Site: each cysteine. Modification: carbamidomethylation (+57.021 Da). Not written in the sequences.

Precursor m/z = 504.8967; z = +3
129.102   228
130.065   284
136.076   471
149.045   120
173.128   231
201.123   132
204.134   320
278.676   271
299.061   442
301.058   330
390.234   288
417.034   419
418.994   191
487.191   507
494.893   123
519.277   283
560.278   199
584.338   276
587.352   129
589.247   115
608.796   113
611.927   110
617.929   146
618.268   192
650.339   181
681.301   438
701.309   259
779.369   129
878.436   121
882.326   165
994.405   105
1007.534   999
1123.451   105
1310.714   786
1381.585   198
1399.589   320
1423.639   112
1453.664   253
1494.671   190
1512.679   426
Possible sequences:
1. LGKDAVEDLESVGK, carrying an iron(III) ion in place of three protons (+52.911 Da) at an undetermined site (0.40)
Precursor neutral mass: 1511.668 Da
Fragment annotation:
129.102   228 y1-H2O
130.065   284 ?
136.076   471 ?
149.045   120 ?
173.128   231 ?
201.123   132 ?
204.134   320 y2
278.676   271 ?
299.061   442 ?
301.058   330 ?
390.234   288 y4
417.034   419 ?
418.994   191 ?
487.191   507 ?
494.893   123 ?
519.277   283 y5
560.278   199 ?
584.338   276 b6
587.352   129 ?
589.247   115 ?
608.796   113 ?
611.927   110 ?
617.929   146 ?
618.268   192 ?
650.339   181 ?
681.301   438 ?
701.309   259 ?
779.369   129 ?
878.436   121 ?
882.326   165 ?
994.405   105 b9
1007.534   999 ?
1123.451   105 b10
1310.714   786 ?
1381.585   198 y13-H2O
1399.589   320 y13
1423.639   112 ?
1453.664   253 ?
1494.671   190 ?
1512.679   426 precursor

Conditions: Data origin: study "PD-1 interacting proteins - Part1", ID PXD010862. The sample material stems from Mus musculus. The sample: material: CD4+ effector T cells; extract: Strep-Tactin affinity purification of PD-1 complexes. The protein sample was treated with trypsin for digestion. Mass spectrometer: Orbitrap Fusion Lumos. The peak lists were processed by MaxQuant, which moves fragments of known charge to their 1+ m/z.